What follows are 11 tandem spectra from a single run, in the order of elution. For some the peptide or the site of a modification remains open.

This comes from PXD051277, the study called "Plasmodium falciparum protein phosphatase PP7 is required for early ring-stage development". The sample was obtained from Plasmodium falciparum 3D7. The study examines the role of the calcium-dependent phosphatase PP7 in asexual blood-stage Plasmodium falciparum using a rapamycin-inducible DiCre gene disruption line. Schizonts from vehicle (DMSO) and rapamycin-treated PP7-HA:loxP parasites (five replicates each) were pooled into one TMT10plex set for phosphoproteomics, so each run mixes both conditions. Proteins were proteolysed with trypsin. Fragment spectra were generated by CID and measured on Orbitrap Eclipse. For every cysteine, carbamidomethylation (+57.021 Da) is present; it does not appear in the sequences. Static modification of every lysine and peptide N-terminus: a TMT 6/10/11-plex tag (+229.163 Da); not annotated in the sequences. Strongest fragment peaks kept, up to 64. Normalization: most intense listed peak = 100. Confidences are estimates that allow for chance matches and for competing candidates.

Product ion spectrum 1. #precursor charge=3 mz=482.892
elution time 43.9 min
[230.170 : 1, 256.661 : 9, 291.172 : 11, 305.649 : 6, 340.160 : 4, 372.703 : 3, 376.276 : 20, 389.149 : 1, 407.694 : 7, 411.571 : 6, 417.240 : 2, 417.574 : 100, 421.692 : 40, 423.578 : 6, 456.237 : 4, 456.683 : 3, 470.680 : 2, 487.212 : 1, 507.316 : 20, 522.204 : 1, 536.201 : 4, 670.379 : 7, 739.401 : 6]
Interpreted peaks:
230.17	intact tag
256.66	b3-H3PO4++
305.65	b3++
340.16	b4-H3PO4++
376.28	y1
389.15	b4++
421.69	b5-H3PO4++
470.68	b5++
487.21	b6-H3PO4++
507.32	y2
536.20	b6++
670.38	y3
739.40	y4-H3PO4
Sequence: RGS[+79.9663]S[+79.9663]YMK
Probability: 99%
Molecular formula: C50[13C]8H99N13[15N]2O21P2S
Stretches of unproven order: R1-S3

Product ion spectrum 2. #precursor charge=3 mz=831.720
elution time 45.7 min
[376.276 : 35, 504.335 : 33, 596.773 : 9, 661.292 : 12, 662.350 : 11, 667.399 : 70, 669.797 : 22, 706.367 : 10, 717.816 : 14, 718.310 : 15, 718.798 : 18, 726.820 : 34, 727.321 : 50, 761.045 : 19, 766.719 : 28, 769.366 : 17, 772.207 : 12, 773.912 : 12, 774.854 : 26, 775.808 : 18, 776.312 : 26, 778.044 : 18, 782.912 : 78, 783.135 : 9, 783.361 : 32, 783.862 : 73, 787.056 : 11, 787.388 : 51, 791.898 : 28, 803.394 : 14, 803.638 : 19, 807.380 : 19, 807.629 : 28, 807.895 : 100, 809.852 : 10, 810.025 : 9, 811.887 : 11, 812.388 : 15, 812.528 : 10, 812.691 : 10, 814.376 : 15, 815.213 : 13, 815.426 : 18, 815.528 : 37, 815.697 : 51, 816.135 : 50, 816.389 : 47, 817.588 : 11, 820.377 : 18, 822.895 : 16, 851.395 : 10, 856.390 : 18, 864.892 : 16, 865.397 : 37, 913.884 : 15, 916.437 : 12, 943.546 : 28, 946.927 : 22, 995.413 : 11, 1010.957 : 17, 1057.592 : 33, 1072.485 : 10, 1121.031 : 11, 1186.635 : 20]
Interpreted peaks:
376.28	y1
504.34	y2
662.35	y8++
667.40	y3
669.80	b10-H3PO4++
726.82	b11-H3PO4++
727.32	b11-H3PO4++ isotope
775.81	b11++
776.31	b11++ isotope
783.36	b12-H3PO4++
864.89	b13-H3PO4++
913.88	b13++
916.44	b6
943.55	y5
995.41	b14++
1010.96	y14++
1057.59	y6
1072.49	b8-H3PO4
1186.64	y7
Sequence: NESNQNS[+79.9663]SHENIYYQK
Probability: 45%
Other contenders: NESNQNSS[+79.9663]HENIYYQK [40%]; NES[+79.9663]NQNSSHENIYYQK [10%]

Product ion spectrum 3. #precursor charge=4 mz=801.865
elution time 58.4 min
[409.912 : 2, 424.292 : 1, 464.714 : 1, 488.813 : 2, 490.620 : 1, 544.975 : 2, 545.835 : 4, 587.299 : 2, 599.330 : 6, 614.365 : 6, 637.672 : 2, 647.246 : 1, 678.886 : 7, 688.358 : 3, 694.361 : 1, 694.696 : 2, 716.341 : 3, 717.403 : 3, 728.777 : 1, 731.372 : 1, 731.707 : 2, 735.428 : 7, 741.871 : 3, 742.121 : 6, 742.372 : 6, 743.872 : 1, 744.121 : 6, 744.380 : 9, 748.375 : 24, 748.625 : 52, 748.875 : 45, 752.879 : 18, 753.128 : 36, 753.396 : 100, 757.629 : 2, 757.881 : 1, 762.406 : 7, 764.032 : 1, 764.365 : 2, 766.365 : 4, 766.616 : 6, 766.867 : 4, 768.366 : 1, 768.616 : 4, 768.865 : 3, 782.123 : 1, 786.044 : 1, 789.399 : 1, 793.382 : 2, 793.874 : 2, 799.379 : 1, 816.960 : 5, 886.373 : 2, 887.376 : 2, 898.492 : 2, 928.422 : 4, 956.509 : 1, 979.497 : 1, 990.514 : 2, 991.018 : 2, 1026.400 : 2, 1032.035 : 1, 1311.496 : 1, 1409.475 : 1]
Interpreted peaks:
409.91	y6+++
424.29	y3++
488.81	y4++
490.62	y8+++
544.98	y9+++
545.84	y5++
587.30	b3
599.33	y10+++
614.37	y6++
637.67	y11+++
678.89	y7++
716.34	b4
735.43	y8++
799.38	b5-H3PO4
816.96	y9++
898.49	y10++
928.42	b6-H3PO4
990.51	y12-H3PO4++
991.02	y12-H3PO4++ isotope
1026.40	b6
1311.50	b9-H3PO4
1409.48	b9
Sequence: NNEET[+79.9663]ETS[+79.9663]DYYIEHNENKK
Probability: 80%
Other contenders: NNEET[+79.9663]ET[+79.9663]SDYYIEHNENKK [10%]

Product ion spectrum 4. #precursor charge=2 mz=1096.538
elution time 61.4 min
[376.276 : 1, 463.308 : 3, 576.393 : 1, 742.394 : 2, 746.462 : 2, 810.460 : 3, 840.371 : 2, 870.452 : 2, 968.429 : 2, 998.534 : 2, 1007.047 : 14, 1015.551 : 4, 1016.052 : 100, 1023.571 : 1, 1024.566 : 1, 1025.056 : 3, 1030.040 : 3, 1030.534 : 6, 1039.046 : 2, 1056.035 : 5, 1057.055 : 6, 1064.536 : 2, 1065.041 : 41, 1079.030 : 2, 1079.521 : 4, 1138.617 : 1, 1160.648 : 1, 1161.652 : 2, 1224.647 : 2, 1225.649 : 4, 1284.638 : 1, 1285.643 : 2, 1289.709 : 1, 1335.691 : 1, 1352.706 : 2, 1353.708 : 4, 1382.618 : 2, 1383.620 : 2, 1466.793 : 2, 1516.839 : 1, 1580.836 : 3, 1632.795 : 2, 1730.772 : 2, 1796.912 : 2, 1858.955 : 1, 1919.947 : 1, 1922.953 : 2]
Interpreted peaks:
376.28	y1
463.31	y2
576.39	y3
742.39	b5-H3PO4
746.46	y5-CH4SO
810.46	y5
840.37	b5
870.45	b6-H3PO4
968.43	b6
1023.57	y7
1024.57	y7 isotope
1064.54	p-CH4SO++
1160.65	y9-CH4SO
1224.65	y9
1284.64	b10-H3PO4
1335.69	y10-NH3
1352.71	y10
1382.62	b10
1383.62	b10 isotope
Sequence: SS[+79.9663]ENIQSNNVSM[+15.9949]ISK
Probability: 45%
Other contenders: S[+79.9663]SENIQSNNVSM[+15.9949]ISK [45%]

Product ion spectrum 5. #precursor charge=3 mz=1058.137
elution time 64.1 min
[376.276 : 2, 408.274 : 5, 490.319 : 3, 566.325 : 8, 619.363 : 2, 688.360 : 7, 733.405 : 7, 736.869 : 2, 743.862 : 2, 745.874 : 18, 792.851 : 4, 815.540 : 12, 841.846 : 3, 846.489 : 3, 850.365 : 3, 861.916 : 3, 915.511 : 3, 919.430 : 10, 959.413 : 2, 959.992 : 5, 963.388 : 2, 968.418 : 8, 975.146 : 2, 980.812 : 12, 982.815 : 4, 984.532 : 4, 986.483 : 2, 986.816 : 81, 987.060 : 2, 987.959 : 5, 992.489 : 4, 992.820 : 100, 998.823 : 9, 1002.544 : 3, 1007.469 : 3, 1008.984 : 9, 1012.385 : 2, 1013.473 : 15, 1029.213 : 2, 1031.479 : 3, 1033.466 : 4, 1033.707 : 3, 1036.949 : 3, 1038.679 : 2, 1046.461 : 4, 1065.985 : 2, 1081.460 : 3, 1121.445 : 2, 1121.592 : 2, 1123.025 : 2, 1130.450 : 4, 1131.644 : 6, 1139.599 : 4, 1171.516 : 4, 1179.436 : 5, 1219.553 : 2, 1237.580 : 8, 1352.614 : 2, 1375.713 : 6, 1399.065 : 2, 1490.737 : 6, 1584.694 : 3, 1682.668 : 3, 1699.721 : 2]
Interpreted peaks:
376.28	y1
408.27	b3++
490.32	y2
566.33	b6++
619.36	y3
688.36	b8++
733.41	y4
736.87	b9-H2O++
745.87	b9++
792.85	y11-H3PO4++
815.54	b3
841.85	y11++
846.49	y5
850.37	y12-H3PO4++
861.92	b11-H3PO4++
915.51	y6-H3PO4
919.43	b12-H3PO4++
959.41	b12-H2O++
968.42	b12++
987.96	b13-H3PO4++
1002.54	y7-H3PO4
1012.39	y14-H2O++
1031.48	b14-H3PO4++
1036.95	b13++
1130.45	y17-H3PO4++
1131.64	b6
1139.60	y8-H3PO4
1171.52	b16-H3PO4++
1179.44	y17++
1237.58	y8
1352.61	y9
1375.71	b8
1399.07	b19++
1490.74	b9
1584.69	y11-H3PO4
1682.67	y11
1699.72	y12-H3PO4
Sequence: IKDSNDEDDS[+79.9663]YDHSS[+79.9663]INENK
Probability: 90%
Other contenders: IKDSNDEDDS[+79.9663]YDHS[+79.9663]SINENK [5%]
Molecular formula: C117[13C]12H203N30[15N]3O55P2
Stretches of unproven order: I1-D3, S4-D6, E7-D8, S10-Y11, S14-S15

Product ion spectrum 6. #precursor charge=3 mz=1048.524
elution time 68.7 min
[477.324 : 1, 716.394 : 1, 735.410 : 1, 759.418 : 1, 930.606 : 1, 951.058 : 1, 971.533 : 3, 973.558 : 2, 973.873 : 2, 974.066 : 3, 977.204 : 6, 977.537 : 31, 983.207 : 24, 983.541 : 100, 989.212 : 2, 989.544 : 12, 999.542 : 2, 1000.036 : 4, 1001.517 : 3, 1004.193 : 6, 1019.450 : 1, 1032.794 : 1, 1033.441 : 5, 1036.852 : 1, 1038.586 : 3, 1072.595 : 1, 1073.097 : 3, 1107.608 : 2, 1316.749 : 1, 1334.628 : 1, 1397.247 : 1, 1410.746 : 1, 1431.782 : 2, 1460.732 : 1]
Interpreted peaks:
477.32	y2
735.41	y4
930.61	b4
973.56	b11++
974.07	b11++ isotope
1072.60	b13-H3PO4++
1073.10	b13-H3PO4++ isotope
1316.75	b7
Sequence: KLTEQEENGTKES[+79.9663]S[+79.9663]EETK
Probability: 80%
Other contenders: KLTEQEENGT[+79.9663]KESS[+79.9663]EETK [10%]

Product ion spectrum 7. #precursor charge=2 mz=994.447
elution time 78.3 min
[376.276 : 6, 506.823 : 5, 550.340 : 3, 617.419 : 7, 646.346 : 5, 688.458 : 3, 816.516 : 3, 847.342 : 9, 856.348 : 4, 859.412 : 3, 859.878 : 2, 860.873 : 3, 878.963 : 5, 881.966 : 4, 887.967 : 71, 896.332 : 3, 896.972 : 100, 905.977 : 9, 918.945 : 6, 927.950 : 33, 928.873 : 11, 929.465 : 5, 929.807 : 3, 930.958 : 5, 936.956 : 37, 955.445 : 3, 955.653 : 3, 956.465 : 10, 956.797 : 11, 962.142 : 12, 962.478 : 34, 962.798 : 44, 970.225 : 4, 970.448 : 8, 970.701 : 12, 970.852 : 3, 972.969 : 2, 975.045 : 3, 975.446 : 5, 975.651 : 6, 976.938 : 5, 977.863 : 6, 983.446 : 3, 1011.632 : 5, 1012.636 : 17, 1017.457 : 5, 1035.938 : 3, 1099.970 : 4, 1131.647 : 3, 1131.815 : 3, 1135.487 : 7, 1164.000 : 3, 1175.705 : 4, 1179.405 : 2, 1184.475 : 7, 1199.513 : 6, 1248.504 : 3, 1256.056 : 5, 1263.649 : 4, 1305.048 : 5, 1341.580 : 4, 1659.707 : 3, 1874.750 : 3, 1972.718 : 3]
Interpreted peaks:
376.28	y1
550.34	y3
646.35	b4
859.41	b7-H3PO4
Sequence: GMVEGS[+79.9663]SSNS[+79.9663]LSSK
Probability: 25%
Other contenders: GMVEGSS[+79.9663]SNS[+79.9663]LSSK [20%]; GMVEGS[+79.9663]SS[+79.9663]NSLSSK [15%]; GMVEGSS[+79.9663]S[+79.9663]NSLSSK [10%]

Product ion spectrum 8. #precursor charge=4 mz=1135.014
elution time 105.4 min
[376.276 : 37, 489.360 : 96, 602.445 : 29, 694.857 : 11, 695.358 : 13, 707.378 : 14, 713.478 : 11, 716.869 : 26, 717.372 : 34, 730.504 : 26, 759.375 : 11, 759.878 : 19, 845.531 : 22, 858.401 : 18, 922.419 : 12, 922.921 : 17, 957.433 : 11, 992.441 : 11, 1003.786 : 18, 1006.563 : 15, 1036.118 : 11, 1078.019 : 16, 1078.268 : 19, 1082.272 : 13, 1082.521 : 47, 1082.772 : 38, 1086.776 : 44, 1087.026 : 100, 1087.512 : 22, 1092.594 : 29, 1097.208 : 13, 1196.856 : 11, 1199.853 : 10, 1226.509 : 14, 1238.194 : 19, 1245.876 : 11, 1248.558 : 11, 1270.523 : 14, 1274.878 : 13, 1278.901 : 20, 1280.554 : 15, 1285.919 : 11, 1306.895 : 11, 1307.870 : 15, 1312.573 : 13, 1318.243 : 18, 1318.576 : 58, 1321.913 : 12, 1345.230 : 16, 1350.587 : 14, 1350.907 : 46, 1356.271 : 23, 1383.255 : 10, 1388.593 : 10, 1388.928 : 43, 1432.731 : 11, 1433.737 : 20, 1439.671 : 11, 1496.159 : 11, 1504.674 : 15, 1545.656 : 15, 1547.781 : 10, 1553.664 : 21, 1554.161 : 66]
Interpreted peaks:
376.28	y1
489.36	y2
602.45	y3
694.86	b10-H3PO4++
695.36	b10-H3PO4++ isotope
713.48	y4-NH3
716.87	y10++
717.37	y10++ isotope
730.50	y4
759.38	b11-H3PO4++
759.88	b11-H3PO4++ isotope
845.53	y5
922.42	b13++
922.92	b13++ isotope
992.44	b15-H2O++
1092.59	y7
1248.56	b19++
1432.73	y10
Sequence: ARIFS[+79.9663]EEENTEVESAENNHTNS[+79.9663]LNPNESCDQIIK
Probability: 25%
Other contenders: ARIFS[+79.9663]EEENTEVES[+79.9663]AENNHTNSLNPNESCDQIIK [20%]; ARIFSEEENT[+79.9663]EVESAENNHTNS[+79.9663]LNPNESCDQIIK [15%]; ARIFS[+79.9663]EEENTEVESAENNHT[+79.9663]NSLNPNESCDQIIK [10%]

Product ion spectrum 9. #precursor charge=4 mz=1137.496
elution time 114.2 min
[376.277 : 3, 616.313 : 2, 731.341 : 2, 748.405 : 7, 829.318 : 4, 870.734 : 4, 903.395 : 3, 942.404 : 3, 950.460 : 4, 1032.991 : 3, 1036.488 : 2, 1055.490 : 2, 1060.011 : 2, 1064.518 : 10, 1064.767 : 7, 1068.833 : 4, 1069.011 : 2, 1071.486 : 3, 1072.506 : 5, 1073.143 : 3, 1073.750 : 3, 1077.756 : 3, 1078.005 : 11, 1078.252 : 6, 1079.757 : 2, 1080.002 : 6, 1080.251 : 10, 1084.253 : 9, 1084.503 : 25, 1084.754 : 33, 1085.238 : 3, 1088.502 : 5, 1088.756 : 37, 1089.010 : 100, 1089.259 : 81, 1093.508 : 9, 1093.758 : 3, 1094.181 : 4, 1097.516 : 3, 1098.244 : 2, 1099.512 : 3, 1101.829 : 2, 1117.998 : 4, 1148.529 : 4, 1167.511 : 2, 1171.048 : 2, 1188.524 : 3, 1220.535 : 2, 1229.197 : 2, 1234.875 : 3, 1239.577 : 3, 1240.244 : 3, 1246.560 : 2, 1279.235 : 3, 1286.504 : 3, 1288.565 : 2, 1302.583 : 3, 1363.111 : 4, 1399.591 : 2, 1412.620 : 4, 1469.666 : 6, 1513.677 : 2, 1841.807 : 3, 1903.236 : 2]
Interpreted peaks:
376.28	y1
616.31	b4-H3PO4
731.34	b5-H3PO4
748.41	y4
829.32	b5
942.40	b6
950.46	y6
1032.99	y14-H3PO4++
1148.53	y8-H3PO4
1171.05	y16-H3PO4++
1188.52	b9-H3PO4
1239.58	y17-H3PO4++
1286.50	b9
1288.57	y17++
1399.59	b10
Sequence: SETS[+79.9663]DINDDLINVDMHEFSNNEKDES[+79.9663]SDENEK
Probability: 30%
Other contenders: S[+79.9663]ETSDINDDLINVDMHEFSNNEKDES[+79.9663]SDENEK [15%]; SET[+79.9663]SDINDDLINVDMHEFSNNEKDES[+79.9663]SDENEK [15%]; SETS[+79.9663]DINDDLINVDMHEFS[+79.9663]NNEKDESSDENEK [10%]

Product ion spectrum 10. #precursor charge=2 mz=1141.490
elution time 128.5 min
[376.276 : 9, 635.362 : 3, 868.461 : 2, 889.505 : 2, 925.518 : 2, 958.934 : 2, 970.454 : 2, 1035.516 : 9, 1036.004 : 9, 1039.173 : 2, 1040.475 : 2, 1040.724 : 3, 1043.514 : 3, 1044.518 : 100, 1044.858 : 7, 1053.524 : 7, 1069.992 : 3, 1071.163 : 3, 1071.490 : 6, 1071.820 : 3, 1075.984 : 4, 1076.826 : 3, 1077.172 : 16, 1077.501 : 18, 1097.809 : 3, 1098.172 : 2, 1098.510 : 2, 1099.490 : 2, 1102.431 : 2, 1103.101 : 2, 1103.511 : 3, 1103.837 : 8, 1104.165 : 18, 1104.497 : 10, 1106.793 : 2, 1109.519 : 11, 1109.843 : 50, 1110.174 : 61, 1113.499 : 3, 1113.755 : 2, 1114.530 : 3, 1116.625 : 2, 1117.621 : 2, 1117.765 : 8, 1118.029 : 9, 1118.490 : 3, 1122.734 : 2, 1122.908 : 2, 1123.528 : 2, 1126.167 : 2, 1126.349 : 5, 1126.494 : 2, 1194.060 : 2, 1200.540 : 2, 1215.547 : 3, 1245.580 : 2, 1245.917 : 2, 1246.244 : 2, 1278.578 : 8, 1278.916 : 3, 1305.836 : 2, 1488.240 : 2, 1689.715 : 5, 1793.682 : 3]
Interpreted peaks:
376.28	y1
635.36	b3
1215.55	b8
Sequence: YLEAS[+79.9663]INDYMS[+79.9663]DDK
Probability: 55%

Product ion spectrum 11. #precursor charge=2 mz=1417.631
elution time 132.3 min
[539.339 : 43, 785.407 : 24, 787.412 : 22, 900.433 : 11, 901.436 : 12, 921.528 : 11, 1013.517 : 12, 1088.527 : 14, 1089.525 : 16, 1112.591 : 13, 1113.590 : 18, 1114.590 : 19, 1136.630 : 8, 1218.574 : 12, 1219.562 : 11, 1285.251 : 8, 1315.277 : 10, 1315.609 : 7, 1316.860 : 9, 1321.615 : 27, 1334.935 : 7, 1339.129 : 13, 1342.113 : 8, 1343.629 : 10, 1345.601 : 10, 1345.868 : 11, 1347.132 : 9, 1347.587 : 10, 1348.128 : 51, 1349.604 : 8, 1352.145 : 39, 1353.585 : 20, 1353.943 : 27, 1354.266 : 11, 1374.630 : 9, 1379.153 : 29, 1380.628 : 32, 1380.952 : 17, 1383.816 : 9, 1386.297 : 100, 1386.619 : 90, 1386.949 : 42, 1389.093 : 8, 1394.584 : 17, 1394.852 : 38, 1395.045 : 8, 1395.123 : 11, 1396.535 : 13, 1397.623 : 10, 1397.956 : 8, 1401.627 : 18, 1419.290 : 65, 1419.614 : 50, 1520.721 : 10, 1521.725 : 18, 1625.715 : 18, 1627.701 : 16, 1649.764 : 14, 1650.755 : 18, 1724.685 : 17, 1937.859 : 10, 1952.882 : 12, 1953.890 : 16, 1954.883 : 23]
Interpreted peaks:
539.34	y2
785.41	y4
787.41	b5
900.43	y5
901.44	y5 isotope
1013.52	y6
1088.53	b8-H3PO4
1089.53	b8-H3PO4 isotope
1112.59	y7
1380.63	b10-H3PO4
Sequence: VENNTS[+79.9663]MTEYEDVIDMDYK
Probability: 70%
Other contenders: VENNTSMT[+79.9663]EYEDVIDMDYK [15%]